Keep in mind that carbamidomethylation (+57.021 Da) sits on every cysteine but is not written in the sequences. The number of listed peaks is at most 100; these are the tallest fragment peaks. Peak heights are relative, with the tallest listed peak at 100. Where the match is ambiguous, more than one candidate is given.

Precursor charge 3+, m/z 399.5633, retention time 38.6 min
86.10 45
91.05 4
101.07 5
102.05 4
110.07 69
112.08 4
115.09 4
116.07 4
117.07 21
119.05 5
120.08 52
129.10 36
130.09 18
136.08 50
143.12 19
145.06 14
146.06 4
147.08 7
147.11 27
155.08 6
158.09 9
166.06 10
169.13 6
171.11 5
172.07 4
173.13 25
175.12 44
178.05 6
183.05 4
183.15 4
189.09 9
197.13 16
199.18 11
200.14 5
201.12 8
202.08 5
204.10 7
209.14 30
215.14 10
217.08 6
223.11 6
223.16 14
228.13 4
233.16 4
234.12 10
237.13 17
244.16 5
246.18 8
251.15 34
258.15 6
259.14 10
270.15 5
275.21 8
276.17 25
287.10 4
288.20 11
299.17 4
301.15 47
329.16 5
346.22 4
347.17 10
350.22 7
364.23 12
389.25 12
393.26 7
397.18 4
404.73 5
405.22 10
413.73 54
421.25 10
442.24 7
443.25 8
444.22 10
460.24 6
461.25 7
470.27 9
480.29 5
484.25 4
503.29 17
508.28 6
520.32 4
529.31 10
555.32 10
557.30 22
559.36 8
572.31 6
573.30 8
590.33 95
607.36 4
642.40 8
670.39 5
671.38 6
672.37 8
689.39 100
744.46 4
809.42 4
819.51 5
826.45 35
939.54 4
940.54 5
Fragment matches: 86.10 immonium L/I, 110.07 immonium H, 117.07 a2, 143.12 int GL-CO, 145.06 b2, 158.09 y1-NH3, 171.11 int GL, 175.12 y1, 197.13 int IT-H2O, 200.14 int NI-CO, 202.08 int SN, 209.14 int HV-CO, 215.14 int IT, 223.16 int LH-CO, 228.13 int NI, 237.13 int HV, 251.15 int LH, 258.15 b3, 259.14 y2-NH3, 276.17 y2, 301.15 int VSN, 350.22 int LHV, 364.23 int LLH, 389.25 y3, 405.22 y7-NH3++, 413.73 y7++, 421.25 int GLLH, 470.27 y8++, 480.29 a5, 503.29 y4, 508.28 b5, 555.32 y10++, 572.31 y5-H2O, 573.30 y5-NH3, 590.33 y5, 607.36 b6, 671.38 y6-H2O, 672.37 y6-NH3, 689.39 y6, 809.42 y7-NH3, 826.45 y7, 939.54 y8, 940.54 y8 iso1
Top candidate: SGLLHVSNITR
How sure: very high, 99%
Elemental formula: C51H89N17O16
Theoretical neutral mass: 1195.6673 Da
Mass error: +0.6 ppm
Intensity explained: 62%
Backbone bonds with an ion: 10 of 10
From protein: S1 motif domain-containing protein (KIW84_065128, A0A9D4WEK3)
Location: 418-428
Taxon: Pisum sativum
Neutral mass: 1195.668 Da
Order taken from the database: none

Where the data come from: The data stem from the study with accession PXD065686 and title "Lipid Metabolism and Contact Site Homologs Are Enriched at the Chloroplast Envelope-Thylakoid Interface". The sample was sourced from Lathyrus oleraceus. Digestion: trypsin. Acquisition instrument: Orbitrap Eclipse.